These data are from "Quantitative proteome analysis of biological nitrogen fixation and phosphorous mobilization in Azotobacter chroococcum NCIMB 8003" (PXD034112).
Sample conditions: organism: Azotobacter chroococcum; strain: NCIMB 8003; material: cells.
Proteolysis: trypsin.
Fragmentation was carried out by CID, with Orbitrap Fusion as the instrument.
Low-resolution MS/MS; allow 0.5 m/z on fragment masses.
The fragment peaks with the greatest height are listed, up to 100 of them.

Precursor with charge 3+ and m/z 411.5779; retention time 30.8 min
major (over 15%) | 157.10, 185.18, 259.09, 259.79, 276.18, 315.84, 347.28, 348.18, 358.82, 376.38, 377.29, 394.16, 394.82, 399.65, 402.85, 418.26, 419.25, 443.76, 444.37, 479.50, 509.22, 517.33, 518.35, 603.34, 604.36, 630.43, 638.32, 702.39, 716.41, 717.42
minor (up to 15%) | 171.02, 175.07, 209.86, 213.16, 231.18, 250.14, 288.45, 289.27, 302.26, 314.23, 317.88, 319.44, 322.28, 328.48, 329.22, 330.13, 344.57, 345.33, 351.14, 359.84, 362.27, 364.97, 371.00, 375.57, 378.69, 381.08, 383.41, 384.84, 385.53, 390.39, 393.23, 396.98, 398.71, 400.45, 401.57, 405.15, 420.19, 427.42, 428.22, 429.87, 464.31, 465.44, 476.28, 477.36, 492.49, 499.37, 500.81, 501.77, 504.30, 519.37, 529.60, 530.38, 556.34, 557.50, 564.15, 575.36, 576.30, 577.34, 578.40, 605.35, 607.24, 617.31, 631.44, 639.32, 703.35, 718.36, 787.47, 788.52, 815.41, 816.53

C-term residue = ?
R, that is, arginine.

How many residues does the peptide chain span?
The peptide is 11 residues long.

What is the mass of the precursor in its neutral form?
1231.712 Da; that is (m/z − 1.00728) times 3.

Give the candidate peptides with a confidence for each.
M[+15.9949]KEVVIVAATR
ID confidence: near certain, 99%

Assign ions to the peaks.
y4 = 418.26 | y3 = 347.28 | b6(2+) = 358.82 | b6 = 716.41 | b8(2+) = 443.76 | y5 = 517.33 | b5 = 603.34 | y5(2+) or b2-17 = 259.09 | y6(2+) = 315.84 | b6 M+1 = 717.42 | y4 M+1 = 419.25 | y9(2+) or b9(2+) = 479.50 | y1-18 = 157.10 | y2 or b2 = 276.18 | y5 M+1 = 518.35 | a3 = 377.29 | b5 M+1 = 604.36 | y6 = 630.43 | b5(2+) = 302.26 | b7 = 815.41 | y1 = 175.07 | b4 = 504.30 | y3-18 = 329.22 | b7 M+1 = 816.53 | b3 = 405.15 | y6 M+1 = 631.44

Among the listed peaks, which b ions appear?
b3, b4, b5, b6, b7 and b8.

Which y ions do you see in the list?
y1, y3, y4, y5 and y6.

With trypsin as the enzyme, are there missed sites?
Count: 1. Location: after K2.